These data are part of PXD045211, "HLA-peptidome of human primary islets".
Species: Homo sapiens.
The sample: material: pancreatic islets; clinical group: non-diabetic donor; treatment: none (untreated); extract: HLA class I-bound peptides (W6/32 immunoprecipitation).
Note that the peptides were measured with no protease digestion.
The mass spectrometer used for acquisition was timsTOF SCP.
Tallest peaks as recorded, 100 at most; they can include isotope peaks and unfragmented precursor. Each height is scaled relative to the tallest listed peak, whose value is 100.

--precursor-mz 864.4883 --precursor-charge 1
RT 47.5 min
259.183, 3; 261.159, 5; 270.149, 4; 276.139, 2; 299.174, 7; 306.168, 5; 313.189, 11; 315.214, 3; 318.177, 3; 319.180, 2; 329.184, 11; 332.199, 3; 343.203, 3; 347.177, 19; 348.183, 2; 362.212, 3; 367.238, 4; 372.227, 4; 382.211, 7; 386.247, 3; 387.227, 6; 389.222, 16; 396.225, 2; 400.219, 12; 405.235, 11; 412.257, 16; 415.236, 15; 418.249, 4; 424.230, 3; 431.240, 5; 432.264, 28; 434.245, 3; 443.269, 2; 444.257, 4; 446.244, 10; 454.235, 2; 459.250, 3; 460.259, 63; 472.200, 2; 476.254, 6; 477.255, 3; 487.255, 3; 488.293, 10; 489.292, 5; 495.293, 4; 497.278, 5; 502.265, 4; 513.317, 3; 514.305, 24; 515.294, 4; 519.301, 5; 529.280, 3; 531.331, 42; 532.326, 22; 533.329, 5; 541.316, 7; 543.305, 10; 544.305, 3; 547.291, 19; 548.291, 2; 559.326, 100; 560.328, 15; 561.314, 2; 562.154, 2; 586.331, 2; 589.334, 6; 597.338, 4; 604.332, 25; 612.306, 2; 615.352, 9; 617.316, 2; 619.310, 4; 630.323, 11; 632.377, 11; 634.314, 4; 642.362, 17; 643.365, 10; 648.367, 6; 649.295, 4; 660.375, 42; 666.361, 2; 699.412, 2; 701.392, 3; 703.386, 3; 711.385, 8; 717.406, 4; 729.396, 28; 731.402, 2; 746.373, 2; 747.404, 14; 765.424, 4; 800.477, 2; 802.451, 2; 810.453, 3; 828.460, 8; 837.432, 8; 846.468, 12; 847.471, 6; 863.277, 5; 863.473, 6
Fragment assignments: 261.159 -> b2 | 299.174 -> int. AGAV | 306.168 -> y3 | 313.189 -> int. LAGA | 329.184 -> int. GAVT | 332.199 -> b3 | 387.227 -> y4-H2O | 389.222 -> b4 | 405.235 -> y4 | 432.264 -> a5 | 460.259 -> b5 | 515.294 -> y6-H2O | 531.331 -> a6 | 532.326 -> a6 iso1 | 533.329 -> a6 iso2 | 541.316 -> b6-H2O | 559.326 -> b6 | 560.328 -> b6 iso1 | 586.331 -> y7-H2O | 604.332 -> y7 | 632.377 -> a7 | 642.362 -> b7-H2O | 643.365 -> b7-H2O iso1 | 660.375 -> b7 | 699.412 -> y8-H2O | 717.406 -> y8 | 729.396 -> b8-H2O | 747.404 -> b8 | 846.468 -> precursor-H2O | 847.471 -> precursor-H2O iso1
Candidate: FLAGAVTSV
Confidence: near certain
Other possibilities: none close
Calculated monoisotopic mass: 863.4753 Da | Bonds covered: 8 of 8 | Order not fixed by the main ion series: none